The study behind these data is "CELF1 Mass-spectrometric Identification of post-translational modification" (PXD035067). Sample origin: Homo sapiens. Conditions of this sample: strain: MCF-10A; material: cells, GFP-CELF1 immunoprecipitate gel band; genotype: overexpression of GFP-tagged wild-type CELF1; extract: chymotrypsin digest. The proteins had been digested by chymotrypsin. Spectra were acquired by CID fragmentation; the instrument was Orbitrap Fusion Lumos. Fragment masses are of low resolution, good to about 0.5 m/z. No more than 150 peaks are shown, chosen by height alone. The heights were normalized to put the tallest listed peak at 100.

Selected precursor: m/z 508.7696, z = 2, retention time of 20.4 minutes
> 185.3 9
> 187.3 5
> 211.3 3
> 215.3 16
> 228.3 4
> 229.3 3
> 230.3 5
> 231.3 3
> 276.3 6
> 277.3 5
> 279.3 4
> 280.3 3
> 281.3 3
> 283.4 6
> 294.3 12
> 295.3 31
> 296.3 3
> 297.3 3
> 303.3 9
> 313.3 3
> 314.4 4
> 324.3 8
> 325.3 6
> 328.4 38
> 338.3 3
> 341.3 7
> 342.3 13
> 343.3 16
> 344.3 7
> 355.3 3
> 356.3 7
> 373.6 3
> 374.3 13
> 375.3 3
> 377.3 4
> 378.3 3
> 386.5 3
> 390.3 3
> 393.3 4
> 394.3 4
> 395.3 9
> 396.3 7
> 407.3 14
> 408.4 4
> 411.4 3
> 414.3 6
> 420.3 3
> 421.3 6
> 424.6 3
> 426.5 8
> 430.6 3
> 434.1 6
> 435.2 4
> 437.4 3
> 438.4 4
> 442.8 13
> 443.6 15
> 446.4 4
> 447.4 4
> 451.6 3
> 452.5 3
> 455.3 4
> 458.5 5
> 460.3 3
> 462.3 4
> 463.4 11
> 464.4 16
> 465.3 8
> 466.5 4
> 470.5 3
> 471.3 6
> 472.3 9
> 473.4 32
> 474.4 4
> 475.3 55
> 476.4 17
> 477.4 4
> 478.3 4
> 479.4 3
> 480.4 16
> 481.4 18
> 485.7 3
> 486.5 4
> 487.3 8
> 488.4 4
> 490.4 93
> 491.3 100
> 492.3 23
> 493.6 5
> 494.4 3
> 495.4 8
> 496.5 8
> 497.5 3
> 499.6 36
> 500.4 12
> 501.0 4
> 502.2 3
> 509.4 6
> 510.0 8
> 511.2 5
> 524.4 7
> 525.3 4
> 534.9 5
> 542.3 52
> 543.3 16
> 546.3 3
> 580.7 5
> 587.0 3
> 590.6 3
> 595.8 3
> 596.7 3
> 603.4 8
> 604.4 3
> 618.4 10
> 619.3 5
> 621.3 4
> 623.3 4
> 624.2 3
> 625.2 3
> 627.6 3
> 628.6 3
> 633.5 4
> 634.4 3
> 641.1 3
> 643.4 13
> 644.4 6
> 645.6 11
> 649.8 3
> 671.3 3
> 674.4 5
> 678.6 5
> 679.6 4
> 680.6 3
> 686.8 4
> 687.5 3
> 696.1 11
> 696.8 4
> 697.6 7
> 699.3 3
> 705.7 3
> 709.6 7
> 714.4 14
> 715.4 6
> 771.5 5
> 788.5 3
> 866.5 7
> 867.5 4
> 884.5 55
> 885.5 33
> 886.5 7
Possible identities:
- QTLAGATAGLN (high, 99%)
Mods: none
Chemical formula: C42H73N13O16
Matched intensity: 29%
Bond coverage: 8 of 10
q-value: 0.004
Protein: CUGBP Elav-like family member 1 (CELF1, Q92879)
Position in protein: 319-329
Species: Homo sapiens
Observed mass: 1015.525 Da
Cleavage: one end was not made by the enzyme
What each peak is: y5+ = 475.3 | b10+ = 884.5 | b6+ = 542.3 | p-H2O++ = 499.6 | b10+ iso1 = 885.5 | y5+ iso1 = 476.4 | b6+ iso1 = 543.3 | b3+ = 343.3 | b8+ = 714.4 | b7+ = 643.4 | y4+ = 374.3 | y3+ = 303.3 | y7+ = 603.4 | b6-H2O+ = 524.4 | b10-H2O+ = 866.5 | b7+ iso1 = 644.4 | b8+ iso1 = 715.4 | b4+ = 414.3 | b5+ = 471.3 | b9+ = 771.5 | y8+ = 674.4 | y7+ iso1 = 604.4 | y6+ = 546.3 | y4+ iso1 = 375.3